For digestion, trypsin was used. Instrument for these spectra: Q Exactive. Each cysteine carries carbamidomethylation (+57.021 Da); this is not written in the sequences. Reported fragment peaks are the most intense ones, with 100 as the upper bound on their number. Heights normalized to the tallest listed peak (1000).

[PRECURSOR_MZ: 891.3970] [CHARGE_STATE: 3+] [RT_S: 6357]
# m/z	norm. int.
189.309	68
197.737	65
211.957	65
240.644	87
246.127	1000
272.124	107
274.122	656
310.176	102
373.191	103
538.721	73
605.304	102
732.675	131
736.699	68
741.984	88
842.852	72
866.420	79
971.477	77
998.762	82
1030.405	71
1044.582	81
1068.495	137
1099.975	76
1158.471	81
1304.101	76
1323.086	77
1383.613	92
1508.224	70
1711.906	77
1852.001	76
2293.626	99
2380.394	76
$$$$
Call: CLVGDAESAEGSIWEAMNFASHYK
Estimated confidence: 90%
Elemental formula: C116H170N30O39S2; Calculated mass: 2671.1683 Da; Bond coverage: 7 of 23; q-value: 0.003; Stretches of unproven order: C1-L2, G4-I13, W14-E15, A16-M17, N18-F19, A20-H22, Y23-K24
Peaks accounted for: 246.127 a2; 272.124 int. VGD; 274.122 b2; 310.176 y2; 373.191 b3; 605.304 y5; 866.420 y7; 1068.495 y9; 1158.471 b12-18; 1383.613 y11